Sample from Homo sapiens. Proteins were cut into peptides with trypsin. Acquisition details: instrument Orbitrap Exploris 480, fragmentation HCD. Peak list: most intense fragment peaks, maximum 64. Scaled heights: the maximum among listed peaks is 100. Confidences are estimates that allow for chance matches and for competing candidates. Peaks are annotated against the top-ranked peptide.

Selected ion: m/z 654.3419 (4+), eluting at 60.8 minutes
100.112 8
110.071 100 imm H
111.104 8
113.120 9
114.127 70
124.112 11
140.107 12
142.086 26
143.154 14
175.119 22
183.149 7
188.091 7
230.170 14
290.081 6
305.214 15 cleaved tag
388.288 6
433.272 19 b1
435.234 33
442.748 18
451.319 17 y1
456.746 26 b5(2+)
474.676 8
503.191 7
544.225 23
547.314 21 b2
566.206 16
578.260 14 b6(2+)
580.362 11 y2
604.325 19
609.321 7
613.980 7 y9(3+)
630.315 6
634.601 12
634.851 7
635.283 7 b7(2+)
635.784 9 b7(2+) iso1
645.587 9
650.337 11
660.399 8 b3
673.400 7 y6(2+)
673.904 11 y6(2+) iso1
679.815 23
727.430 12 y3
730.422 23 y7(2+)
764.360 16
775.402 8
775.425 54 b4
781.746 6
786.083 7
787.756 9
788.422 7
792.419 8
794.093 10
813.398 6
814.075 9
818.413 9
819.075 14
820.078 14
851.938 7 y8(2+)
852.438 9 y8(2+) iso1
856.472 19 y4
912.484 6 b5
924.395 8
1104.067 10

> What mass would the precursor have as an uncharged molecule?
(m/z − 1.00728) × 4 = 2613.338 Da.

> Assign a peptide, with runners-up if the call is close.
{"(tmtpro)-QNLDHY(ph)NGK(tmtpro)EFEK(tmtpro)": "firm, 99%"}

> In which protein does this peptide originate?
Sickle tail protein homolog (KIAA1217, Q5T5P2), residues 977 to 989.

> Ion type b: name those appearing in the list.
b1, b2, b3, b4, b5, b6 and b7.

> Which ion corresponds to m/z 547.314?
The ion b2 accounts for m/z 547.314: the first 2 residues (QN), charge 1+.

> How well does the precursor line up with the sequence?
The deviation from the calculated m/z of 654.3425 is -1.0 ppm.